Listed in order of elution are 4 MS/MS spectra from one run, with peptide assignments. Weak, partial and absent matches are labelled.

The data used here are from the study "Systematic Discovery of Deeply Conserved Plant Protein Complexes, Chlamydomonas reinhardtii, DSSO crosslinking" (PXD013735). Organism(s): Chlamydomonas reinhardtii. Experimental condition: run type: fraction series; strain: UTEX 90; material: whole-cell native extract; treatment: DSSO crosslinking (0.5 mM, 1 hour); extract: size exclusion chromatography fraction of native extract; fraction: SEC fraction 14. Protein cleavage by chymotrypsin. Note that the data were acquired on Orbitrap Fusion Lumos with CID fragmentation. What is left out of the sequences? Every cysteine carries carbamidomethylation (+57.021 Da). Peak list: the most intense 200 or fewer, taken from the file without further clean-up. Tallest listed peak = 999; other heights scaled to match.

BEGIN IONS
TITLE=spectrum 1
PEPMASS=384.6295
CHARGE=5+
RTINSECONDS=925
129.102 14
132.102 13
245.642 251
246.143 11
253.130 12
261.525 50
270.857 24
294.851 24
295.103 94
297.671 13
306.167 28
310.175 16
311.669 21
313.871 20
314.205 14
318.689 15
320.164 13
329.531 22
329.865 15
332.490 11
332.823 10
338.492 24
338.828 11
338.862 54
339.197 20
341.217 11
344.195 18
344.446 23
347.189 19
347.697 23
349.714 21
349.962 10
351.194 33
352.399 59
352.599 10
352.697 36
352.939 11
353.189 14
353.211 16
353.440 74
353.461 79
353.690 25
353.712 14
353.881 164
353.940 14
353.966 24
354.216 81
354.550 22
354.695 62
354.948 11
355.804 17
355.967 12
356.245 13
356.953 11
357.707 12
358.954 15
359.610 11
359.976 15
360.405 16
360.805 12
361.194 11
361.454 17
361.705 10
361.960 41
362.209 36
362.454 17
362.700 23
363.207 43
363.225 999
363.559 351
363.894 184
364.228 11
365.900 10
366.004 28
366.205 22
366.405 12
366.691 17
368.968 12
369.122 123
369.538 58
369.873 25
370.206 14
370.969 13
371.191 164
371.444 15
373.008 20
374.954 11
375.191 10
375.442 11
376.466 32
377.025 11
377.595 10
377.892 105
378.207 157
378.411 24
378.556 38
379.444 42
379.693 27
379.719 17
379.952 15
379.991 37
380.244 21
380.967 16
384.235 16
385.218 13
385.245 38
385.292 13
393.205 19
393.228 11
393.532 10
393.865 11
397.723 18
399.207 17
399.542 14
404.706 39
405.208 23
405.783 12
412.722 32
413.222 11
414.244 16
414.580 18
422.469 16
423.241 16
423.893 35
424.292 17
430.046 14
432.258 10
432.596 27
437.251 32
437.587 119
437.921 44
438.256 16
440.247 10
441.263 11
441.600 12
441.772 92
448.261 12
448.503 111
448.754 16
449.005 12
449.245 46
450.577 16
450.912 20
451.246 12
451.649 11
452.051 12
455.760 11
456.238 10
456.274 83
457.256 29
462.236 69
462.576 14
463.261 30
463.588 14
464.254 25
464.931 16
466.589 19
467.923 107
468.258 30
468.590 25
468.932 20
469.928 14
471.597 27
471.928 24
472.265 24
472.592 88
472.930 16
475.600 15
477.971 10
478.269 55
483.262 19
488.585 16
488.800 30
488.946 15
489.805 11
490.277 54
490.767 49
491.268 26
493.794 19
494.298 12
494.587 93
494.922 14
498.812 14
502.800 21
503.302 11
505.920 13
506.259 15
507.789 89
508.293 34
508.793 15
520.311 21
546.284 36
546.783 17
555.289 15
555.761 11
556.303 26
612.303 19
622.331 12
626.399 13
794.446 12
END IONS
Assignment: AKKGKVVVEGVNQGQKHL
Match confidence: tentative
Alternatives: nothing close
Measured neutral mass: 1918.111 Da
Assignments: {"132.102": "y1 +L", "412.722": "y7^2", "490.767": "y9^2 +GV", "555.289": "y10^2 +E", "356.245": "b7^2", "405.783": "b8^2 +V", "270.857": "b8^3", "313.871": "b9^3 +E", "498.812": "b10^2 +G", "365.900": "b11^3 +V", "347.189": "y6-NH3^2", "546.284": "y10-H2O^2", "314.205": "b9^3 13C", "413.222": "y7^2 13C", "491.268": "y9^2 13C", "546.783": "y10-H2O^2 13C"}

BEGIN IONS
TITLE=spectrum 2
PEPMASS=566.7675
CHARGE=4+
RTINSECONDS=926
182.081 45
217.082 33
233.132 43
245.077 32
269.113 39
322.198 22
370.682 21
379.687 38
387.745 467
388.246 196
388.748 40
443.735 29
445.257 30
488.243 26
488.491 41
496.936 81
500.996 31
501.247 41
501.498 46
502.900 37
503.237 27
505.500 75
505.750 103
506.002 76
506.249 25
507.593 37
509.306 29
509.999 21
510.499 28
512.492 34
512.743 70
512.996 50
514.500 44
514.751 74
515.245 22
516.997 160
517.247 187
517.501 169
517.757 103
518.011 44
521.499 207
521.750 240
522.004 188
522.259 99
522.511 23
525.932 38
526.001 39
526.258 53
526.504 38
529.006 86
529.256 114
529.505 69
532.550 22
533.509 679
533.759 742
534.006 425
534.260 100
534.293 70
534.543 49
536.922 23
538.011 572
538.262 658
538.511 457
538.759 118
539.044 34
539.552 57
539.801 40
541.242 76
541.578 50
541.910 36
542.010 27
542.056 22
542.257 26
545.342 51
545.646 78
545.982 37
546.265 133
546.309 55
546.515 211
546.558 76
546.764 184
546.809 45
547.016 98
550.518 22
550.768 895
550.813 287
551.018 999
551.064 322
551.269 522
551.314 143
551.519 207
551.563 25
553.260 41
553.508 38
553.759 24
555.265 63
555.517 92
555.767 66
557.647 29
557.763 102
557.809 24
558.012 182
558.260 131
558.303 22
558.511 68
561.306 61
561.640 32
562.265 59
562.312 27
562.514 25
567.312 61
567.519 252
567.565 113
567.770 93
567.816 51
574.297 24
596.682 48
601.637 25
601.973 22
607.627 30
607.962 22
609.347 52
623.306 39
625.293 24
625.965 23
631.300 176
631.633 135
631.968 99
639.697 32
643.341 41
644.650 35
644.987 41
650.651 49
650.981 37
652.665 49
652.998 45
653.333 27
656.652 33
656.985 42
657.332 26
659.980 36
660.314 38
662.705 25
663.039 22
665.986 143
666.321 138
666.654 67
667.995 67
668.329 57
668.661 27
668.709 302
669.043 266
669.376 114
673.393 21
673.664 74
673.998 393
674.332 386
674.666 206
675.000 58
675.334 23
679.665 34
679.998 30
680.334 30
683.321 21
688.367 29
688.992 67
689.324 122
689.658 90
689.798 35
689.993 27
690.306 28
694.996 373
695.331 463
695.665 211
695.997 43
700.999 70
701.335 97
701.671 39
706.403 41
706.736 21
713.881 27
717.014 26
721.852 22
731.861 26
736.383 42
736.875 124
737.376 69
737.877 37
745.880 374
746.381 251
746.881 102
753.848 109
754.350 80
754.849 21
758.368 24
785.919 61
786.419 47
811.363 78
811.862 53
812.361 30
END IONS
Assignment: DEKAAKDKERYQKEM(ox)ESY
Match confidence: fairly confident
Alternatives: nothing close
PTMs: oxidation on M15
Protein match: Uncharacterized protein (CHLRE_06g261450v5, A8HXE1)
Organism: Chlamydomonas reinhardtii
Measured neutral mass: 2263.041 Da
Order not fixed by the main ion series: E9-Q12, K13-E16
Assignments: {"182.081": "y1 +Y", "269.113": "y2 +S", "689.798": "y10^2", "753.848": "y11^2 +K", "502.900": "y11^3", "811.363": "y12^2 +D", "541.242": "y12^3", "607.627": "y14^3 +AK", "631.300": "y15^3 +A", "673.998": "y16^3 +K", "505.750": "y16^4", "717.014": "y17^3 +E", "538.011": "y17^4", "245.077": "b2 +DE", "515.245": "b5 +KAA", "643.341": "b6 +K", "758.368": "b7 +D", "379.687": "b7^2", "443.735": "b8^2 +K", "731.861": "b12^2", "488.243": "b12^3", "665.986": "b16^3", "694.996": "b17^3 +S", "721.852": "y11-CH4SO^2", "370.682": "b7-H2O^2", "217.082": "a2", "550.768": "prec-CH4SO^4", "562.265": "prec-H2O^4", "562.514": "prec-NH3^4", "503.237": "y11^3 13C", "506.002": "y16^4 13C", "506.249": "y16^4 13C2", "538.262": "y17^4 13C", "538.511": "y17^4 13C2", "538.759": "y17^4 13C3", "541.578": "y12^3 13C", "541.910": "y12^3 13C2", "551.018": "prec-CH4SO^4 13C", "551.269": "prec-CH4SO^4 13C2", "551.519": "prec-CH4SO^4 13C3", "607.962": "y14^3 13C", "631.633": "y15^3 13C", "631.968": "y15^3 13C2", "666.321": "b16^3 13C", "666.654": "b16^3 13C2", "674.332": "y16^3 13C", "674.666": "y16^3 13C2", "675.000": "y16^3 13C3", "690.306": "y10^2 13C", "695.331": "b17^3 13C", "695.665": "b17^3 13C2", "695.997": "b17^3 13C3", "754.350": "y11^2 13C", "754.849": "y11^2 13C2", "811.862": "y12^2 13C", "812.361": "y12^2 13C2"}

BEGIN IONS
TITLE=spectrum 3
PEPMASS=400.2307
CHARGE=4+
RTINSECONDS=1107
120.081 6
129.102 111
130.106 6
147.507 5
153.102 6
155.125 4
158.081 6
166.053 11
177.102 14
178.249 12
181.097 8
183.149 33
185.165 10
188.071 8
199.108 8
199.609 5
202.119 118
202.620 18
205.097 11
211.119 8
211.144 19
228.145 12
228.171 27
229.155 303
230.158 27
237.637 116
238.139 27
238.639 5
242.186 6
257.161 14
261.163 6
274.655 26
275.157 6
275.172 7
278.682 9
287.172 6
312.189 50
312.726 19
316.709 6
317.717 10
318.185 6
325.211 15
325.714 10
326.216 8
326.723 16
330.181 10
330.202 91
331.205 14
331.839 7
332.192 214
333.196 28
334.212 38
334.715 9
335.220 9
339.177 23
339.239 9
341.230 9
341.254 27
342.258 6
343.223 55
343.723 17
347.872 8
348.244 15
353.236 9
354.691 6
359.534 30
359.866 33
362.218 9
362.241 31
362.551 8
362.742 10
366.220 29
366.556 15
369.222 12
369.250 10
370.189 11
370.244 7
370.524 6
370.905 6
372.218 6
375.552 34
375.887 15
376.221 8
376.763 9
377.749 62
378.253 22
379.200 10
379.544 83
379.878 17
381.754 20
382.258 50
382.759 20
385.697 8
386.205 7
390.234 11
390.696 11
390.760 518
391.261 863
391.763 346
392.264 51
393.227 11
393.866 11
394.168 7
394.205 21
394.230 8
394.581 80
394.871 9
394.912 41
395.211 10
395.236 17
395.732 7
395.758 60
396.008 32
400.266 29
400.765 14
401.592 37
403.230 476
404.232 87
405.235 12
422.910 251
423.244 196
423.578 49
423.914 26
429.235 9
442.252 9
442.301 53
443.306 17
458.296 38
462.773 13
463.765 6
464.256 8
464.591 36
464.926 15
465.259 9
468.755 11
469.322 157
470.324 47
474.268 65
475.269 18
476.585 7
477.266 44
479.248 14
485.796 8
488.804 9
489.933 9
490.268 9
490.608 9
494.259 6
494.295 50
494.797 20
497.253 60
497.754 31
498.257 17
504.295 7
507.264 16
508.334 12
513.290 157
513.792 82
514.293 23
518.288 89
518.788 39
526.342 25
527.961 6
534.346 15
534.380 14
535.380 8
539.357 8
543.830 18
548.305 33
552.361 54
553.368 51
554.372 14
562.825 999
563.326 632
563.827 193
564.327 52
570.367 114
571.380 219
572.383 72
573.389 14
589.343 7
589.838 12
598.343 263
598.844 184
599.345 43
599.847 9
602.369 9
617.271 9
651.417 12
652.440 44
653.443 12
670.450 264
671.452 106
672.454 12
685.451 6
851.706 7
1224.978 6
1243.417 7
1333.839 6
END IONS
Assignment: KEVVGVRAADVAAGKQ
Match confidence: fairly confident
Alternatives: nothing close
PTMs: none
Protein match: Uncharacterized protein (CHLRE_17g734450v5, A8IW44)
Organism: Chlamydomonas reinhardtii
Measured neutral mass: 1596.894 Da
Order not fixed by the main ion series: E2-D10, K15-Q16
Assignments: {"275.172": "y2 +KQ", "332.192": "y3 +G", "403.230": "y4 +A", "202.119": "y4^2", "474.268": "y5 +A", "237.637": "y5^2", "287.172": "y6^2 +V", "490.608": "y15^3", "513.290": "b10^2", "562.825": "b11^2 +V", "375.552": "b11^3", "598.343": "b12^2 +A", "422.910": "b13^3 +A", "257.161": "y2-H2O", "386.205": "y4-NH3", "589.343": "b12-H2O^2", "395.732": "prec-H2O^4", "202.620": "y4^2 13C", "238.139": "y5^2 13C", "238.639": "y5^2 13C2", "333.196": "y3 13C", "375.887": "b11^3 13C", "376.221": "b11^3 13C2", "404.232": "y4 13C", "405.235": "y4 13C2", "423.244": "b13^3 13C", "423.578": "b13^3 13C2", "423.914": "b13^3 13C3", "475.269": "y5 13C", "513.792": "b10^2 13C", "514.293": "b10^2 13C2", "563.326": "b11^2 13C", "563.827": "b11^2 13C2", "564.327": "b11^2 13C3", "598.844": "b12^2 13C", "599.345": "b12^2 13C2", "599.847": "b12^2 13C3"}

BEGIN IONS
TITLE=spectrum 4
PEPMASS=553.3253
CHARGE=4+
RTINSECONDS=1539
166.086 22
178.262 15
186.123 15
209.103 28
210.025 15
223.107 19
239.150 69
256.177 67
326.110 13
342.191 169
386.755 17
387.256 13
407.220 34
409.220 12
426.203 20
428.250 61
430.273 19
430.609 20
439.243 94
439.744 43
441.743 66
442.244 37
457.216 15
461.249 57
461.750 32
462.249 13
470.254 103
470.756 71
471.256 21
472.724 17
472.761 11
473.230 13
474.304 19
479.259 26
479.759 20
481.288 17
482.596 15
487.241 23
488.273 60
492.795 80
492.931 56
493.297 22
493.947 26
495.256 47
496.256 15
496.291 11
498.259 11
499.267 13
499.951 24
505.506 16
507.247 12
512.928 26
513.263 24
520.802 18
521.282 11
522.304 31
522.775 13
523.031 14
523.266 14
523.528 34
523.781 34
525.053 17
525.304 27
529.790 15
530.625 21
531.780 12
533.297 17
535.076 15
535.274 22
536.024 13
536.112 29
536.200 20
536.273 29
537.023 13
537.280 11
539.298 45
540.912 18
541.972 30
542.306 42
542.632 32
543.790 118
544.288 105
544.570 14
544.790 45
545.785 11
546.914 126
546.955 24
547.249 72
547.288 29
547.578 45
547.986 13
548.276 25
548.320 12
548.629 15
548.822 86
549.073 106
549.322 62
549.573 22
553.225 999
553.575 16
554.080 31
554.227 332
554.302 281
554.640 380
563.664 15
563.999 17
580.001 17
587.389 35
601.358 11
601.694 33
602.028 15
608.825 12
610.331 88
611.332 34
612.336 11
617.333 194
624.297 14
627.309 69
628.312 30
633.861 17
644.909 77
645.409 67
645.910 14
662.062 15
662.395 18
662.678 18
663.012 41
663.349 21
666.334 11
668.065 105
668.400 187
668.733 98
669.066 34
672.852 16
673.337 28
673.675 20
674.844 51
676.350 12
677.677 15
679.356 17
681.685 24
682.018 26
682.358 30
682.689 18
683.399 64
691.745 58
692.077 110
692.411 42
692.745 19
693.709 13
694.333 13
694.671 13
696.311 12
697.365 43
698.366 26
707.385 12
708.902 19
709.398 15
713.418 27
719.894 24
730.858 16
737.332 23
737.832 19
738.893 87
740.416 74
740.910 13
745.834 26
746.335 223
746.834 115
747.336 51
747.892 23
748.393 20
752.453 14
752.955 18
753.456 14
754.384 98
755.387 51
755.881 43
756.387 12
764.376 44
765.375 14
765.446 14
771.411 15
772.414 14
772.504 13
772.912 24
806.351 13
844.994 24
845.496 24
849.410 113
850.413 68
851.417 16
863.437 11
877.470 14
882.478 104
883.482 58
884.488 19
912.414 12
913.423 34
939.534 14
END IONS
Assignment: HASLIGQSQPKYKGKISRVL
Match confidence: fairly confident
Alternatives: nothing close
PTMs: none
Protein match: Nop domain-containing protein (CHLRE_10g441400v5, A0A2K3DAI9)
Organism: Chlamydomonas reinhardtii
Measured neutral mass: 2209.272 Da
Order not fixed by the main ion series: S3-L4, G6-Q7, S8-Q9, P10-K13, S17-L20
Assignments: {"474.304": "y4", "587.389": "y5 +I", "772.504": "y7 +GK", "386.755": "y7^2", "644.909": "y11^2", "430.273": "y11^3", "752.453": "y13^2 +SQ", "844.994": "y15^2 +GQ", "563.664": "y15^3", "601.358": "y16^3 +I", "668.065": "y18^3 +SL", "691.745": "y19^3 +A", "209.103": "b2 +HA", "409.220": "b4 +SL", "522.304": "b5 +I", "707.385": "b7 +GQ", "719.894": "b13^2", "499.267": "b14^3 +G", "541.972": "b15^3 +K", "548.822": "prec-H2O^4", "549.073": "prec-NH3^4", "387.256": "y7^2 13C", "430.609": "y11^3 13C", "542.306": "b15^3 13C", "549.322": "prec-NH3^4 13C", "549.573": "prec-NH3^4 13C2", "563.999": "y15^3 13C", "645.409": "y11^2 13C", "645.910": "y11^2 13C2", "668.400": "y18^3 13C", "668.733": "y18^3 13C2", "669.066": "y18^3 13C3", "692.077": "y19^3 13C", "692.411": "y19^3 13C2", "692.745": "y19^3 13C3", "752.955": "y13^2 13C", "753.456": "y13^2 13C2", "845.496": "y15^2 13C"}